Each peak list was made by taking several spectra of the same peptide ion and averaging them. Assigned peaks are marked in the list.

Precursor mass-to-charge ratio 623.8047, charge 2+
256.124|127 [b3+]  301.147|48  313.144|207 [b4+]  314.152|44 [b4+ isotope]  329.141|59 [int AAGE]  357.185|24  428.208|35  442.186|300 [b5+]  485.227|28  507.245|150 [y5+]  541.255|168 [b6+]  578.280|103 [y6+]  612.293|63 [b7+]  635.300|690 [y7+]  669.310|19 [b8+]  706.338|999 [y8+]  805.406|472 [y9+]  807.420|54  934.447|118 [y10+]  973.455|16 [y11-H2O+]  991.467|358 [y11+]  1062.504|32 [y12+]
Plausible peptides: {"[+42.0106]-AAAGEVAGASSGTR": "confident"}
Mods: acetylation on the N-terminus | Elemental formula: C49H83N17O21 | Bond coverage: 8 of 13 | Order not shown by the fragments: A1-A2, S10-R14

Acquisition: Sample: Zea mays. Frag. method: CID.